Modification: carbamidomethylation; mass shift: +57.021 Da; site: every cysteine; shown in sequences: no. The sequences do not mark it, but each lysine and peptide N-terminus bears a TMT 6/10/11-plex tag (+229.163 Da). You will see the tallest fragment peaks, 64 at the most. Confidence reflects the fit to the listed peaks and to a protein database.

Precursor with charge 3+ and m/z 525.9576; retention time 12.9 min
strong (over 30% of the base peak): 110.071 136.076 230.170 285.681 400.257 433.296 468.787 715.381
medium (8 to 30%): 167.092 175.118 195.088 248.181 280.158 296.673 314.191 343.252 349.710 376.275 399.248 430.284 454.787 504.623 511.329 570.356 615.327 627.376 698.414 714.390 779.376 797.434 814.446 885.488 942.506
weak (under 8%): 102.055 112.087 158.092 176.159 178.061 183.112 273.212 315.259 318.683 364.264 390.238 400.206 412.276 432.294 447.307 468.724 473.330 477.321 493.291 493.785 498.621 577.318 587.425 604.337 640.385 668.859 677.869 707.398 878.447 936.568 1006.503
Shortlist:
* LSM[Oxidation]SDVAGHGK (0.99)
Calculated mass: 1574.8492 Da
Matched intensity: 62%
Backbone bonds with an ion: 9 of 10
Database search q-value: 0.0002
Source protein: RING-type E3 ubiquitin transferase (RC3H1, A0A8V0Y958)
Residues: 935-945
Organism: Gallus gallus
Measured neutral mass: 1574.851 Da
Order not shown by the fragments: S4-D5
Fragment annotation: 110.071 imm(H) | 167.092 int(GH-CO) | 195.088 int(GH) | 230.170 tag ion | 285.681 y3 2+ | 314.191 y4 2+ | 315.259 a1 | 343.252 b1 | 349.710 y5 2+ | 376.275 y1 | 399.248 y6 2+ | 412.276 b2-H2O | 430.284 b2 | 433.296 y2 | 504.623 p-CH4SO 3+ | 570.356 y3 | 577.318 b3 | 627.376 y4 | 698.414 y5 | 715.381 b5-CH4SO | 779.376 b5 | 814.446 b6-CH4SO | 878.447 b6 | 885.488 b7-CH4SO | 942.506 b8-CH4SO | 1006.503 b8

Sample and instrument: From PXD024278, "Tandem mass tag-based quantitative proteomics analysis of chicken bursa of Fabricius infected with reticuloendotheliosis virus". The analysed material came from Gallus gallus. Sample details: strain: specific-pathogen-free chicken; material: bursa of Fabricius; fraction: 5. Digestion was done with trypsin. Acquired on Q Exactive Plus with HCD.